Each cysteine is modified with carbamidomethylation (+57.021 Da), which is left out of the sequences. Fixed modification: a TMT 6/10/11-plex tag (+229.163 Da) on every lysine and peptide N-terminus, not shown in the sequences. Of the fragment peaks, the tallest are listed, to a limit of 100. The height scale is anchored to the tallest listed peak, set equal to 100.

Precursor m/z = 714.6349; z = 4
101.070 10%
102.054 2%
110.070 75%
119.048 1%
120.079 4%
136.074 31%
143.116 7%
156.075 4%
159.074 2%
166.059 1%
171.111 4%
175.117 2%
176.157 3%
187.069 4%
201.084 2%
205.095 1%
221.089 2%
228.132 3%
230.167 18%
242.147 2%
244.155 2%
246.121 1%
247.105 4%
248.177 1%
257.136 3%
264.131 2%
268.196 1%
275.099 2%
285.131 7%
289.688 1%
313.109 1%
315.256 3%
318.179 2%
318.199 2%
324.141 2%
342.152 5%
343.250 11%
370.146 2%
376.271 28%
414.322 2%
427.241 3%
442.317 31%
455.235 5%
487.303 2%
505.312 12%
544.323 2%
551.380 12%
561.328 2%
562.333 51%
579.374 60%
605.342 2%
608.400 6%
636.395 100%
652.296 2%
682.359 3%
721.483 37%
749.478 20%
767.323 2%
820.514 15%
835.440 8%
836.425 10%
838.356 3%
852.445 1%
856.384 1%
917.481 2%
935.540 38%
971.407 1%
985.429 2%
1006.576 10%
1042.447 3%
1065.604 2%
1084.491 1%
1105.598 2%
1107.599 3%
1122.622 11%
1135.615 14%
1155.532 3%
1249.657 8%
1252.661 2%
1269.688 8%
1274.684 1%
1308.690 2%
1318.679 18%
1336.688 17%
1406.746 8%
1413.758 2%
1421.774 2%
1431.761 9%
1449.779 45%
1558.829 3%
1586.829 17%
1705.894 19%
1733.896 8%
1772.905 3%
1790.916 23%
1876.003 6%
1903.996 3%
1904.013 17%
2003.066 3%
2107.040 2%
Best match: IVHGIADAENSIHFGLVQYGEK [0.99]
Modified residues: only the fixed ones | Elemental formula: C124[13C]8H205N31[15N]2O37 | Theoretical neutral mass: 2854.5383 Da | Error: -9.7 ppm | Explained intensity: 93% | Backbone bonds with an ion: 20 of 21 | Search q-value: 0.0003 | Source protein: Uncharacterized protein (NEMVEDRAFT_v1g207976, A7S7G8) | Taxon: Nematostella vectensis | Neutral mass: 2854.510 Da | Order not shown by the fragments: Q18-Y19
Assignments: 376.271 = y1+ +K, 505.312 = y2+ +E, 562.333 = y3+ +G, 1065.604 = y7+, 1122.622 = y8+ +G, 1269.688 = y9+ +F, 1406.746 = y10+ +H, 2107.040 = y17+, 343.250 = b1+ +I, 442.317 = b2+ +V, 579.374 = b3+ +H, 636.395 = b4+ +G, 749.478 = b5+ +I, 820.514 = b6+ +A, 935.540 = b7+ +D, 1006.576 = b8+ +A, 1135.615 = b9+ +E, 1249.657 = b10+ +N, 1336.688 = b11+ +S, 1449.779 = b12+ +I, 1586.829 = b13+ +H, 1733.896 = b14+ +F, 1790.916 = b15+ +G, 1904.013 = b16+ +L, 2003.066 = b17+ +V, 487.303 = y2-H2O+, 244.155 = y2-H2O++, 544.323 = y3-H2O+, 835.440 = y5-H2O+, 836.425 = y5-NH3+, 1105.598 = y8-NH3+, 1252.661 = y9-NH3+, 852.445 = y13-NH3++, 1318.679 = b11-H2O+, 1431.761 = b12-H2O+, 1772.905 = b15-H2O+, 315.256 = a1+, 414.322 = a2+, 551.380 = a3+, 608.400 = a4+, 721.483 = a5+, 1308.690 = a11+, 1421.774 = a12+, 1558.829 = a13+, 1705.894 = a14+, 1876.003 = a16+, 143.116 = int. GI-CO, 159.074 = int. AD-CO, 171.111 = int. GI, 187.069 = int. AD, 201.084 = int. AE, 205.095 = int. FG, 221.089 = int. YG, 228.132 = int. VQ, 242.147 = int. GIA, 257.136 = int. HF-CO, 285.131 = int. HF, 318.179 = int. FGL, 342.152 = int. HFG, 455.235 = int. IHFG, 101.070 = immonium Q, 102.054 = immonium E, 110.070 = immonium H, 120.079 = immonium F, 136.074 = immonium Y, 230.167 = whole tag

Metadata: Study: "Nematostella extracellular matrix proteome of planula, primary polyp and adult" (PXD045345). Organism: Nematostella vectensis. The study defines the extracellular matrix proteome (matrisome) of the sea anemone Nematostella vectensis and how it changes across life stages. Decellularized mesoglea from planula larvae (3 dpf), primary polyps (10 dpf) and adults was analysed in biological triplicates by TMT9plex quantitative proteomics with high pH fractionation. Conditions of this sample: material: decellularized mesoglea (extracellular matrix). Enzyme used for proteolysis: trypsin. Spectrometer: Q Exactive.